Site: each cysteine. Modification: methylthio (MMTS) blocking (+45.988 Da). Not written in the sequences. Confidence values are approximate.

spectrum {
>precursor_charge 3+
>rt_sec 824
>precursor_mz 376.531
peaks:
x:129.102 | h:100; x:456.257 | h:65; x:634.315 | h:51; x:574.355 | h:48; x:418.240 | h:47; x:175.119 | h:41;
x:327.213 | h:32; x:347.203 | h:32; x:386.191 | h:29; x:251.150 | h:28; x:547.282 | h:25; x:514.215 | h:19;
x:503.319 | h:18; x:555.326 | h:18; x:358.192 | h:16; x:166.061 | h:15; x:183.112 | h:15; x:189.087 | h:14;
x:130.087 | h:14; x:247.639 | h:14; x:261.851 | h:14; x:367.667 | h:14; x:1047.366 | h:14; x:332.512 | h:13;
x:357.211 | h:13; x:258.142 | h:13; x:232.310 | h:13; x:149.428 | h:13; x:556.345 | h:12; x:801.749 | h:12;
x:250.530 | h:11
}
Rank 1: DKLHSEAATR
Chance of being right: 0.99
PTMs: none
Molecular formula: C46H78N16O17
Matched intensity: 32%
Backbone bonds with an ion: 6 of 9
Species: Marchantia polymorpha
Neutral mass: 1126.571 Da
Fragment assignments: 175.119 y1, 247.639 b4++, 347.203 y3, 357.211 b3, 386.191 y7++, 418.240 y4, 547.282 y5, 634.315 y6

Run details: Sample from Marchantia polymorpha. The enzyme used for digestion was trypsin. Recorded with HCD fragmentation (instrument: Orbitrap Exploris 480).